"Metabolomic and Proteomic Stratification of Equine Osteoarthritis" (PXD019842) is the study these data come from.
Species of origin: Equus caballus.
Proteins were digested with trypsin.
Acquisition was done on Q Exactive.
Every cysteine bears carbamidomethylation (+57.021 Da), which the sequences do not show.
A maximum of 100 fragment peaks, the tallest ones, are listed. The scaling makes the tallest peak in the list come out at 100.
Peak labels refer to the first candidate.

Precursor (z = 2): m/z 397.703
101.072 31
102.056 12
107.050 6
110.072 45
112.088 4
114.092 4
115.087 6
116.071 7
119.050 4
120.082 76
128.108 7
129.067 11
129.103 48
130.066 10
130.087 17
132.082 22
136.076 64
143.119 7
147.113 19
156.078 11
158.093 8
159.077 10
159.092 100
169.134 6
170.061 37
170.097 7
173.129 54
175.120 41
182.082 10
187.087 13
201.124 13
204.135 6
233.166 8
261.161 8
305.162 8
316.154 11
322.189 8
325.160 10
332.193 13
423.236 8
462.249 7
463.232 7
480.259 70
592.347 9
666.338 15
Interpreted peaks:
ion	m/z
a(2)	101.072
immonium R-NH3	112.088
immonium F	120.082
b(2)	129.067
y(1)-NH3	158.093
GT internal	159.077
immonium W	159.092
y(1)	175.120
y(2)-NH3	305.162
y(2)	322.189
y(5)-NH3++	325.160
y(3)	423.236
y(4)-H2O	462.249
y(4)-NH3	463.232
y(4)	480.259
y(5)	666.338
Best match: GAWGTFR
Assignment confidence: 99%
PTMs: none | Molecular formula: C37H51N11O9 | Monoisotopic mass: 793.3871 Da | Protein: Fatty acid synthase (FASN, F7DDN1) | Protein positions: 1591-1597 | Protein's organism: Equus caballus | Precursor neutral mass: 793.391 Da | Peptide ends: one end was not made by the enzyme | Order taken from the database: G1-A2